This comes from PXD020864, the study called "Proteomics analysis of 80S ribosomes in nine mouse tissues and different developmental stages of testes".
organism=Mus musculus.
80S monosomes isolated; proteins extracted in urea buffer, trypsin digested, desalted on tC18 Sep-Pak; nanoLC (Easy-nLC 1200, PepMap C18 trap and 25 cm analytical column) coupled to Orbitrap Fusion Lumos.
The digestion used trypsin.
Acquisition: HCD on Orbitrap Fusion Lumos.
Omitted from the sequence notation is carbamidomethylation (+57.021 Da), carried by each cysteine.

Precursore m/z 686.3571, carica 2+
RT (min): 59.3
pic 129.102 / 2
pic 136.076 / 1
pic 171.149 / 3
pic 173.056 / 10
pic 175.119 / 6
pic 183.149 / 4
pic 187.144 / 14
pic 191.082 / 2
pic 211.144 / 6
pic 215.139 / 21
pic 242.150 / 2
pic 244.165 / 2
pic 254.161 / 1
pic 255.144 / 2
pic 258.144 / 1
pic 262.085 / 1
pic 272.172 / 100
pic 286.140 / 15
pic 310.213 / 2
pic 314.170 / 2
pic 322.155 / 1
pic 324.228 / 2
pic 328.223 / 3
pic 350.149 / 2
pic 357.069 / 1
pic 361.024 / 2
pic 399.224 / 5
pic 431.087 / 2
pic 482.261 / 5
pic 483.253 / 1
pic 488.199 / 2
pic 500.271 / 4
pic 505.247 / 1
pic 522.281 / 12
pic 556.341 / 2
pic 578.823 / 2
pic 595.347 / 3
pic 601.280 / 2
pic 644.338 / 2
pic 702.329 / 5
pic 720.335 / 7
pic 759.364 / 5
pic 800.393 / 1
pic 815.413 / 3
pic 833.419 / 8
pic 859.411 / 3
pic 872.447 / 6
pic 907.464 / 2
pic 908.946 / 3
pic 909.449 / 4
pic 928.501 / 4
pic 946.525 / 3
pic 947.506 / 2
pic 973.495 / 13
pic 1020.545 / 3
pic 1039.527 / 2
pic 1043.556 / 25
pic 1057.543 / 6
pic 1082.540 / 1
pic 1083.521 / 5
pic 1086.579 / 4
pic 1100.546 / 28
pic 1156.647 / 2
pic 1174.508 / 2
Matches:
1) [Carbamyl]-ELLTLDEKDPR, 90%
Modified residues: carbamylation on the N-terminus
Molecular formula: C58H98N16O22
Calculated mass: 1370.7042 Da
Precursor error: -3.3 ppm
Matched intensity: 64%
Bonds covered: 8 of 10
Order not shown by the fragments: E7-D9
Peak annotations:
173.056: b1
175.119: y1
187.144: internal-LT-CO
215.139: internal-LT
254.161: y2-H2O
255.144: y2-NH3
258.144: a2
272.172: y2
286.140: b2
310.213: internal-LLT-H2O
328.223: internal-LLT
399.224: b3
482.261: b4-H2O
488.199: internal-DEKD
500.271: b4
595.347: b5-H2O
644.338: y5
759.364: y6
872.447: y7
973.495: y8
1082.540: b9-H2O
1083.521: b9-NH3
1086.579: y9
1100.546: b9